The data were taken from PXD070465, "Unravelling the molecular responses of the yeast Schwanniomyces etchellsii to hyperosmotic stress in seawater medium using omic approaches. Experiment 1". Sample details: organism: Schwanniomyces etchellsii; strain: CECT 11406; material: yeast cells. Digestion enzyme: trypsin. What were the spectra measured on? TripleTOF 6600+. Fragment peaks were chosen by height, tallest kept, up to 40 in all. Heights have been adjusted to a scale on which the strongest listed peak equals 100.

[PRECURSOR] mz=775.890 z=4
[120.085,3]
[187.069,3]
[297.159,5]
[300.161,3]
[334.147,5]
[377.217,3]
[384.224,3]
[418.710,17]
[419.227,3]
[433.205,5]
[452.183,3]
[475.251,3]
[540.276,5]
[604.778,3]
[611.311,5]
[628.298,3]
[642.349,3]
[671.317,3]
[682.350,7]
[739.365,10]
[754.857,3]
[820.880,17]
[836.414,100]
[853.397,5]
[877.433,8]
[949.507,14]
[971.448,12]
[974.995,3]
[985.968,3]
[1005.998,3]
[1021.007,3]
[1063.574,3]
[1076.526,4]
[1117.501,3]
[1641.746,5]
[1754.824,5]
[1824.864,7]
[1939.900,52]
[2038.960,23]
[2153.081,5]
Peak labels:
540.276	y4
611.311	y5
682.350	y6
739.365	y7
836.414	y8
418.710	y8++
949.507	y9
475.251	y9++
187.069	b2
433.205	b4
820.880	b16++
877.433	b17++
1824.864	b18
1939.900	b19
2038.960	b20
1076.526	b21++
First choice: DAFVVYQGHHGETGAALADVILPGAAYTEK (confidence 0.90)
PTMs: none
Formula: C140H210N36O44
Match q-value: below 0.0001
Neutral mass: 3099.531 Da